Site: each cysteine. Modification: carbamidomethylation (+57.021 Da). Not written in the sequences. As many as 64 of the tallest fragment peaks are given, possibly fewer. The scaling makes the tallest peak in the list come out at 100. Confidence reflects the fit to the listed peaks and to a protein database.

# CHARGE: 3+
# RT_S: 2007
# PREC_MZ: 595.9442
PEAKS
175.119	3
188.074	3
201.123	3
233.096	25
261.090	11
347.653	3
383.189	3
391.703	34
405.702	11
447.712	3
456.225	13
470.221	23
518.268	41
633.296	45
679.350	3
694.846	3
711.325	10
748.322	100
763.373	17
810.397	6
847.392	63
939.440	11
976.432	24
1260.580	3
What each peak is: y1 +R = 175.119, y4 +SQQ = 518.268, y5 +D = 633.296, y6 +D = 748.322, y7 +V = 847.392, y8 +E = 976.432, y11 +GQV = 1260.580, y12^2 +K = 694.846, y13^2 +H = 763.373, b2 +ME = 261.090, b6 = 711.325, b7 +V = 810.397, b7^2 = 405.702, b8 +E = 939.440, b8^2 = 470.221, b6-NH3^2 = 347.653, a2 = 233.096
Peptide: MEHKGQVEVDDSQQR
Confidence in the match: almost certain
PTMs: none | Formula: C71H116N24O28S | Mass error: -0.2 ppm | Matched intensity: 87% | Backbone bonds with an ion: 10 of 14 | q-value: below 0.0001 | Protein: Nucleoprotein/polynucleotide-associated enzyme (PP_1658, Q88MB6) | Residues: 33-47 | Protein's organism: Pseudomonas putida | Residues the ladder does not order: M1-E2, G5-Q6, S12-Q14

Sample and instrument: The sample was prepared from Pseudomonas putida KT2440. Experimental condition: strain: PaW85 (KT2440 isogenic); material: whole cells; genotype: wild type; medium: M9 glucose + casamino acids; time: mid-log phase. Protein cleavage by trypsin. The peptides were measured on LTQ Orbitrap XL.